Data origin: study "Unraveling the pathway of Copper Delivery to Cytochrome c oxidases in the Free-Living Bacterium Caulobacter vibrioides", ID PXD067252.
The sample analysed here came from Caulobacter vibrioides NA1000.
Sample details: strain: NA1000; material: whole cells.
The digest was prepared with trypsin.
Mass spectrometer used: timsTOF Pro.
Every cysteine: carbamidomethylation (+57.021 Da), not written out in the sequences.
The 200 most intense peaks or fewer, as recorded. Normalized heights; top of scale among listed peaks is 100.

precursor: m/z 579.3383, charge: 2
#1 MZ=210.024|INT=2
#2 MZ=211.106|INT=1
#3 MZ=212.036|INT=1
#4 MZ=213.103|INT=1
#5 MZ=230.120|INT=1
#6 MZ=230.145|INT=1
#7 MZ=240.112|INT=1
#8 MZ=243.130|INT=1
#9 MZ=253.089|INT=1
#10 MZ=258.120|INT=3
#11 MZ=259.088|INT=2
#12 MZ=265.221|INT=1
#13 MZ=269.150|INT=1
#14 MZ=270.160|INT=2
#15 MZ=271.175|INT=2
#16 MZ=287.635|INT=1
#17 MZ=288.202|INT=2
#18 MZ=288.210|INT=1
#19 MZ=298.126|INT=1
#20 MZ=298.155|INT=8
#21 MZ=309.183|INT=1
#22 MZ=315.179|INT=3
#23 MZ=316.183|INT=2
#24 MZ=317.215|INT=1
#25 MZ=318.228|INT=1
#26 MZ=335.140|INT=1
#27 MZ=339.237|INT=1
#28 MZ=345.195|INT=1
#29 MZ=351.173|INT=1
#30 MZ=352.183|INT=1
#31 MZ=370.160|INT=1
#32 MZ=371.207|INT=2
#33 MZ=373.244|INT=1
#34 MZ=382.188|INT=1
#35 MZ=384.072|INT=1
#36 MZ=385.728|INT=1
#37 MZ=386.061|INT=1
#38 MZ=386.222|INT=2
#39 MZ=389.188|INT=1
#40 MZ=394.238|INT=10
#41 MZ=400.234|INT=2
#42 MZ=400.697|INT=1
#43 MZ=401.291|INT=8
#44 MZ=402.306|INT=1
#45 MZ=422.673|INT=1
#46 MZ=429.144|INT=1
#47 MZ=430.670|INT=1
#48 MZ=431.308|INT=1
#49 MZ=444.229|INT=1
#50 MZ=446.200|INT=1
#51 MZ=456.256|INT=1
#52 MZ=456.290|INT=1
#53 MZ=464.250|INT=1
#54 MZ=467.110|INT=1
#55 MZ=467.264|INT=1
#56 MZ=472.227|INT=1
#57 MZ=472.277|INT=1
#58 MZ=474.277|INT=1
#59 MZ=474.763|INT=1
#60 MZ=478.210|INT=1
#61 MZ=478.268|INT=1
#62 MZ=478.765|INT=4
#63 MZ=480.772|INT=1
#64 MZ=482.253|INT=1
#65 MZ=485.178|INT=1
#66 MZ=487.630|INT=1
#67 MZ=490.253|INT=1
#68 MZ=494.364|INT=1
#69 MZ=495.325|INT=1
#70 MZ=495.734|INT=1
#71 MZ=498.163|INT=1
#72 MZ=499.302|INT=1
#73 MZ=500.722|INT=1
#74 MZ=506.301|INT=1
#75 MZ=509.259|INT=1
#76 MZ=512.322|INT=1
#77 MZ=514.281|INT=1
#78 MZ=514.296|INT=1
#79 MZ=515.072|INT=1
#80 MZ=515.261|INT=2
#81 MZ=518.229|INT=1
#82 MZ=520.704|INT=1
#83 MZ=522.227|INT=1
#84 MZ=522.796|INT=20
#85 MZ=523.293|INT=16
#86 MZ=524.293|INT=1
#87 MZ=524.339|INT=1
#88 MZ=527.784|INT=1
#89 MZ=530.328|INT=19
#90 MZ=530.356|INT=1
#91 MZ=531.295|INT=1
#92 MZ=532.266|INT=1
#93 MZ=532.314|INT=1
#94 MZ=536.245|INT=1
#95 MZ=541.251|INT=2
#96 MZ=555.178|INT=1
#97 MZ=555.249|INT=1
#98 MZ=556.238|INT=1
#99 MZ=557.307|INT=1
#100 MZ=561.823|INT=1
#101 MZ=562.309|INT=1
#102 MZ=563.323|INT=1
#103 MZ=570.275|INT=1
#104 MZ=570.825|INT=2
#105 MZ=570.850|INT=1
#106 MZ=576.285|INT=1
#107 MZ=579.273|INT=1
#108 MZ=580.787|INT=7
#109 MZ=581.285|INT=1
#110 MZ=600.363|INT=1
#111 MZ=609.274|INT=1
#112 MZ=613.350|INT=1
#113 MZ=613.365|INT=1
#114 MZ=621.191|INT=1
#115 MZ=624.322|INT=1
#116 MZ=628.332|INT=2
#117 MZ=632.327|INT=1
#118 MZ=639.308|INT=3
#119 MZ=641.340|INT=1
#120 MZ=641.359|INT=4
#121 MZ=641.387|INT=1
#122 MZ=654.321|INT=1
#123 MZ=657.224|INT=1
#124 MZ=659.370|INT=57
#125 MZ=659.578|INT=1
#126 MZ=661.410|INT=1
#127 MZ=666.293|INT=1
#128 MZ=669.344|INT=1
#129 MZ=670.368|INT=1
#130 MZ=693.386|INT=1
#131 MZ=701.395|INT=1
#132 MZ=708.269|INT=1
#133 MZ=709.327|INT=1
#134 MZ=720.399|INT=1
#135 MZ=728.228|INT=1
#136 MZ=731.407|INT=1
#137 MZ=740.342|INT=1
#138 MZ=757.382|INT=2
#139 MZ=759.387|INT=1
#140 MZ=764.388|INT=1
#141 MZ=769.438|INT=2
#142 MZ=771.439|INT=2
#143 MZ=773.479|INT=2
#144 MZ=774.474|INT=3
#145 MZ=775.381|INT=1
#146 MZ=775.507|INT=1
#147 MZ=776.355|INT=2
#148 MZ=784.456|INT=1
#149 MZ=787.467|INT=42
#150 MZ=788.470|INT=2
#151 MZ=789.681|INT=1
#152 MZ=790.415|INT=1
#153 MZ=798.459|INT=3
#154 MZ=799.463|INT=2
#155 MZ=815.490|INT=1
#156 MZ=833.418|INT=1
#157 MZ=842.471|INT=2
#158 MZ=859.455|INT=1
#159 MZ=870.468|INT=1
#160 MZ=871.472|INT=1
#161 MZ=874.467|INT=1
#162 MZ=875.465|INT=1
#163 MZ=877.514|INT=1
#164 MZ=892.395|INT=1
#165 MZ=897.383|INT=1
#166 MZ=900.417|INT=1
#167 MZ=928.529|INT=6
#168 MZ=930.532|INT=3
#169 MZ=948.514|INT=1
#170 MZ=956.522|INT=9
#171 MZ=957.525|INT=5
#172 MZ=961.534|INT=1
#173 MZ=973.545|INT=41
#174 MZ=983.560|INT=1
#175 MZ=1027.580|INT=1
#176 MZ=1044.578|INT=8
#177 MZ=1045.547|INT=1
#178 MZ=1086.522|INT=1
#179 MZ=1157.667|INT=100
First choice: LAWKEEILR (confident, 99%)
Modifications: none; Formula: C54H88N14O14; Calculated monoisotopic mass: 1156.6604 Da; Mass error: +1.4 ppm; Source protein: RNA polymerase-binding transcription factor DksA (dksA, B8H0C0); Protein positions: 35-43; Protein's organism: Caulobacter vibrioides; Observed mass: 1156.662 Da; Peptide ends: one end was not made by the enzyme
Peak identities: y2-NH3 271.175; y2 288.202; int WK 315.179; b3 371.207; y6-NH3++ 385.728; y6++ 394.238; y3 401.291; y7-H2O++ 478.268; y7-NH3++ 478.765; b4 499.302; y4-H2O 512.322; y8-NH3++ 514.281; int AWKE 515.261; y8++ 522.796; y8++ iso1 523.293; y4 530.328; precursor-NH3++ 570.825; y5-H2O 641.359; y5 659.370; b6 757.382; y6 787.467; y6 iso1 788.470; a7 842.471; b7 870.468; y7-NH3 956.522; y7-NH3 iso1 957.525; y7 973.545; b8 983.560; y8 1044.578; precursor 1157.667